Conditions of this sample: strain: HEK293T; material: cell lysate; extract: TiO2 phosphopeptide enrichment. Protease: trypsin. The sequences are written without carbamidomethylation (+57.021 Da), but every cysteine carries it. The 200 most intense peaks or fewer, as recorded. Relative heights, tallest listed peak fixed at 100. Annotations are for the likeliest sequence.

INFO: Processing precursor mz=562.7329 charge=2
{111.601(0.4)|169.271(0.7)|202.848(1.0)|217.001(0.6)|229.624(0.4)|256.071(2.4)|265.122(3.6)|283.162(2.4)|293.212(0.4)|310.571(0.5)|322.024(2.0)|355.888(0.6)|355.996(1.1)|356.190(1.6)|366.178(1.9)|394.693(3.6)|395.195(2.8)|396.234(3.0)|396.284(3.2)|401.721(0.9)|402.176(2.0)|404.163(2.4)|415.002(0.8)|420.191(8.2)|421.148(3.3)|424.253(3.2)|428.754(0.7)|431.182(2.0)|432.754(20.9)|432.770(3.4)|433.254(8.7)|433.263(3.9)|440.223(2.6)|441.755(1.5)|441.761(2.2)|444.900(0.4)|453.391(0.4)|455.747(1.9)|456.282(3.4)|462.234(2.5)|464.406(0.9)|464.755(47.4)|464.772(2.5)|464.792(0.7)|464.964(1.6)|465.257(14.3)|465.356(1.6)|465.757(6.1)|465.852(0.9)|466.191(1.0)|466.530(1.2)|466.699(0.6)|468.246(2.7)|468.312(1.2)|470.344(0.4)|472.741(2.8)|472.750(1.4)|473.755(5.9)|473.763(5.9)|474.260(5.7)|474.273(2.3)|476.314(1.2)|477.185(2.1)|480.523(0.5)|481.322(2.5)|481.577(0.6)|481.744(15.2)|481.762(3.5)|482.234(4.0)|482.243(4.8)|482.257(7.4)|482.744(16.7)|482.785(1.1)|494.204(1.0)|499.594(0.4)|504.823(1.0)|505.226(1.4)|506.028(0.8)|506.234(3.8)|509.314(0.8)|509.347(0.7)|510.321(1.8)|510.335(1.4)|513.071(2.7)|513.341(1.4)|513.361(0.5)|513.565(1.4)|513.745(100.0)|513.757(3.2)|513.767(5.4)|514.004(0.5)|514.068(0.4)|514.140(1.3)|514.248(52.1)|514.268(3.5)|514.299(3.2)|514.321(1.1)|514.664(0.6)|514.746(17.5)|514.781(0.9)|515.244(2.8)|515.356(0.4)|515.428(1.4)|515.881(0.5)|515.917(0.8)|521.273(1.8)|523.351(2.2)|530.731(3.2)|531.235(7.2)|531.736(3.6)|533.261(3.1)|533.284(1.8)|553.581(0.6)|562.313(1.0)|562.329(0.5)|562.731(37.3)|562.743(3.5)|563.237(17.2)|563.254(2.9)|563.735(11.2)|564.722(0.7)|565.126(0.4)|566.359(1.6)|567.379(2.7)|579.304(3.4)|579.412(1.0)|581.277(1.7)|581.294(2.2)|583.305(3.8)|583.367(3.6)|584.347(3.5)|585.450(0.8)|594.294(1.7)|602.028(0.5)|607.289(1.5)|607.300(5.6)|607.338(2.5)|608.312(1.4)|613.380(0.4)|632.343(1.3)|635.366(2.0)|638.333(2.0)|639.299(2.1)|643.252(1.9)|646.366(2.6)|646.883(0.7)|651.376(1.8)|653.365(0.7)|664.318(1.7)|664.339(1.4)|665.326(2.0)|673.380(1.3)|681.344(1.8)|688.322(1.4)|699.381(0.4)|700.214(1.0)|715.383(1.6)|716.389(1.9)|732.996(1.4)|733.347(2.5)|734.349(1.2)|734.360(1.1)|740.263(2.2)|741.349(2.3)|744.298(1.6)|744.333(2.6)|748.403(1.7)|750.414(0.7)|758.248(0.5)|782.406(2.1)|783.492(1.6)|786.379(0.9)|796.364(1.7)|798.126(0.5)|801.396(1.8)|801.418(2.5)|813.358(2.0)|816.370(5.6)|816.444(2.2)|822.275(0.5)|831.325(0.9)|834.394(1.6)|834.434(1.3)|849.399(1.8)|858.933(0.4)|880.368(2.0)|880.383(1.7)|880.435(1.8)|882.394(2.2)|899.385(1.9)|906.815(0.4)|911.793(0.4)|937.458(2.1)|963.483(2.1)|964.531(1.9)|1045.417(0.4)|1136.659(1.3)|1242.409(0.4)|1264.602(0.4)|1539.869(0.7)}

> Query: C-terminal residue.
Lysine, written K.

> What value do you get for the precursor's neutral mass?
From (m/z − 1.00728) × 2 we get 1123.451 Da.

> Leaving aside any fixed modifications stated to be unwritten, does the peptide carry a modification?
Yes, it carries phosphorylation on S3, phosphorylation on S7 and oxidation on M8.

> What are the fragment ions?
396.234: b4-H3PO4, 420.191: y4-H3PO4, 477.185: b4-NH3, 494.204: b4, 509.314: b5-H3PO4, 513.745: prec-H3PO4²⁺, 530.731: prec-CH4SO²⁺, 533.284: y5-H3PO4, 562.731: prec²⁺, 563.237: prec²⁺ isotope, 563.735: prec²⁺ 2nd isotope, 579.304: a5, 607.300: b5, 646.366: y6-H3PO4, 664.318: b6, 733.347: b7-H3PO4, 734.349: b7-H3PO4 isotope, 744.333: y6, 813.358: y7-H3PO4, 831.325: b7, 880.368: b8-H3PO4

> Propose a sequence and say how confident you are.
RGS(+79.97)LLGS(+79.97)M(+15.99)K
Posterior probability: 99%